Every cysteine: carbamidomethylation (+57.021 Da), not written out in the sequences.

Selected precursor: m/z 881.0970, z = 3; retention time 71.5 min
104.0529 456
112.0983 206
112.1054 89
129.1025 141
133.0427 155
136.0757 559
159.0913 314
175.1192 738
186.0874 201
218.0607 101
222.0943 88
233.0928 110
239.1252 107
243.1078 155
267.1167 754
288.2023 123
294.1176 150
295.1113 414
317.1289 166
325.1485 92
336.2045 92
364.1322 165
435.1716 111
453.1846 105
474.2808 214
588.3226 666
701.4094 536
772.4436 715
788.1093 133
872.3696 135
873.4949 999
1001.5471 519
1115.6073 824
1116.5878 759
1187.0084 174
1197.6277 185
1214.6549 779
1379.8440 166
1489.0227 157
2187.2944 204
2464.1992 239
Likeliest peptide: MYSALEVANMCGVVNQTAINWIR via the M+1 peak
Posterior probability: 0.90
Competing matches: none found
Intensity explained: 77% | Observed mass: 2640.269 Da (M+1 peak) | Residues whose order the peaks leave open: M1-Y2, S3-A4, L5-V13
Ions assigned:
imm. M: 104.0529
imm. C(cam): 133.0427
imm. Y: 136.0757
imm. W: 159.0913
y1: 175.1192
int. AN: 186.0874
int. CG: 218.0607
int. NQ: 243.1078
a2: 267.1167
y2: 288.2023
b2: 295.1113
int. ANM: 317.1289
b3-H2O: 364.1322
b4-H2O: 435.1716
b4: 453.1846
y3: 474.2808
y4: 588.3226
y5: 701.4094
y6: 772.4436
y7: 873.4949
y8: 1001.5471
y9: 1115.6073
y10-NH3: 1197.6277
y10: 1214.6549

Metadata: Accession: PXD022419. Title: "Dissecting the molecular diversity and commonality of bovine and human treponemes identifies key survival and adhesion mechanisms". The sample: organism: Treponema pedis; material: cell pellet. Protein cleavage by trypsin. Recorded on Q Exactive.